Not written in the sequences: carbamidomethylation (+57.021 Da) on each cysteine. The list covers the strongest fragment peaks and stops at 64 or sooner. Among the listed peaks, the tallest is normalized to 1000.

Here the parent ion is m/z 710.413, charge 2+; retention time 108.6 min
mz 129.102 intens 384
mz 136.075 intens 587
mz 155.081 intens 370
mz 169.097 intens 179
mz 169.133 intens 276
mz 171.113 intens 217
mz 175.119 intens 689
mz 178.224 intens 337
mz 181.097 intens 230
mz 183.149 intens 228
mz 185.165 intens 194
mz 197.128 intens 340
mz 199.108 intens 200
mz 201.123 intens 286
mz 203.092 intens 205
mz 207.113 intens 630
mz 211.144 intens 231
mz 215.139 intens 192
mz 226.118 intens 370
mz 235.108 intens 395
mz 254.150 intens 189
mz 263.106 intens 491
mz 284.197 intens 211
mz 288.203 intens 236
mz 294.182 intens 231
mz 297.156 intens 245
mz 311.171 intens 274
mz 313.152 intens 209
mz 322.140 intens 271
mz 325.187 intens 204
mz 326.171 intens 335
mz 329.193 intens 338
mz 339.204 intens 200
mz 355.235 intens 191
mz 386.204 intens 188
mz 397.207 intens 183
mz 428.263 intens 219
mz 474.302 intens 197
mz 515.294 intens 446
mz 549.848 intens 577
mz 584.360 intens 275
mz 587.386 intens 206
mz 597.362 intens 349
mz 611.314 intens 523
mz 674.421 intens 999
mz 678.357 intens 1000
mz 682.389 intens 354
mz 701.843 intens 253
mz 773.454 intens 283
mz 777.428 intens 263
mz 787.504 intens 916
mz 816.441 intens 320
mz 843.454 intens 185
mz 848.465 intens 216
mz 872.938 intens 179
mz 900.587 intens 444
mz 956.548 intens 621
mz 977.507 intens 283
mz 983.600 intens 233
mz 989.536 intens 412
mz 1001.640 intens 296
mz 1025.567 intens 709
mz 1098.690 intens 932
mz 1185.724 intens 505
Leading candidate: SFSPTLLSLSLVR (near certain)
Modified residues: none
Elemental formula: C65H110N16O19
Theoretical neutral mass: 1418.8133 Da
Explained intensity: 32%
Source protein: Leucine-rich repeat LGI family member 4 (LGI4, Q8N135)
Protein's organism: Homo sapiens
Precursor neutral mass: 1418.811 Da
Residues the ladder does not order: S1-F2, S10-V12
Interpreted peaks:
mz 129.102 intens 384 ?
mz 136.075 intens 587 ?
mz 155.081 intens 370 ?
mz 169.097 intens 179 ?
mz 169.133 intens 276 ?
mz 171.113 intens 217 ?
mz 175.119 intens 689 y1
mz 178.224 intens 337 ?
mz 181.097 intens 230 ?
mz 183.149 intens 228 ?
mz 185.165 intens 194 ?
mz 197.128 intens 340 ?
mz 199.108 intens 200 ?
mz 201.123 intens 286 ?
mz 203.092 intens 205 ?
mz 207.113 intens 630 a2
mz 211.144 intens 231 ?
mz 215.139 intens 192 ?
mz 226.118 intens 370 ?
mz 235.108 intens 395 b2
mz 254.150 intens 189 ?
mz 263.106 intens 491 ?
mz 284.197 intens 211 ?
mz 288.203 intens 236 ?
mz 294.182 intens 231 ?
mz 297.156 intens 245 ?
mz 311.171 intens 274 ?
mz 313.152 intens 209 ?
mz 322.140 intens 271 b3
mz 325.187 intens 204 ?
mz 326.171 intens 335 ?
mz 329.193 intens 338 ?
mz 339.204 intens 200 ?
mz 355.235 intens 191 ?
mz 386.204 intens 188 ?
mz 397.207 intens 183 ?
mz 428.263 intens 219 ?
mz 474.302 intens 197 y4
mz 515.294 intens 446 ?
mz 549.848 intens 577 y10++
mz 584.360 intens 275 y11-H2O++
mz 587.386 intens 206 y5
mz 597.362 intens 349 ?
mz 611.314 intens 523 ?
mz 674.421 intens 999 y6
mz 678.357 intens 1000 ?
mz 682.389 intens 354 ?
mz 701.843 intens 253 ?
mz 773.454 intens 283 ?
mz 777.428 intens 263 ?
mz 787.504 intens 916 y7
mz 816.441 intens 320 ?
mz 843.454 intens 185 ?
mz 848.465 intens 216 ?
mz 872.938 intens 179 ?
mz 900.587 intens 444 y8
mz 956.548 intens 621 ?
mz 977.507 intens 283 ?
mz 983.600 intens 233 ?
mz 989.536 intens 412 ?
mz 1001.640 intens 296 y9
mz 1025.567 intens 709 ?
mz 1098.690 intens 932 y10
mz 1185.724 intens 505 y11

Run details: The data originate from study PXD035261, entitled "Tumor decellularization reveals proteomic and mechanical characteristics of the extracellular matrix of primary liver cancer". Sampled organism(s): Homo sapiens. Enzyme used for proteolysis: trypsin. These are HCD spectra acquired on Orbitrap Fusion Lumos.